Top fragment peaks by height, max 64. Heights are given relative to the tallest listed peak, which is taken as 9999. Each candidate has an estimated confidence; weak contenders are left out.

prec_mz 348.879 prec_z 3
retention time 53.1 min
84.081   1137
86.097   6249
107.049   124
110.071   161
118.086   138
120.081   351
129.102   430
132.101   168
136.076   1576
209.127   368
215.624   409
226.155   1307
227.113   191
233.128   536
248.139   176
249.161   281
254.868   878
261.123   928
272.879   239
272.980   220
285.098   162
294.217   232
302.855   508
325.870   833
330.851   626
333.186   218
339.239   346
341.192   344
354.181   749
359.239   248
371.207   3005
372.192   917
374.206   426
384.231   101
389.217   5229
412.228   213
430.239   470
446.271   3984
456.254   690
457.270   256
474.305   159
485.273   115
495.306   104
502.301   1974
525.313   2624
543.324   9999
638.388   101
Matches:
  KPYLPSRAL - 0.99
Formula: C49H81N13O12 | Theoretical neutral mass: 1043.6128 Da | Explained intensity: 83% | Backbone bonds with an ion: 6 of 8 | Order not shown by the fragments: K1-P2, R7-A8
Ions assigned:
84.081 immonium K-17
86.097 immonium L/I
132.101 y1
136.076 immonium Y
209.127 b2-17
226.155 b2
233.128 internal-PY-28
261.123 internal-PY
341.192 internal-PSR
359.239 y3
371.207 b3-18
372.192 b3-17
374.206 internal-PYL
389.217 b3
412.228 internal-PSRA
446.271 y4
457.270 b8^2+
474.305 a4
485.273 b4-17
502.301 b4
525.313 y5-18
543.324 y5

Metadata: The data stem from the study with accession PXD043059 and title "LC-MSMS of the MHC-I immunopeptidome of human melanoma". The sample was sourced from Homo sapiens. Conditions of this sample: extract: MHC class I immunoprecipitated peptides. These peptides were analyzed without prior protease digestion. Tandem mass spectra were obtained on orbitrap.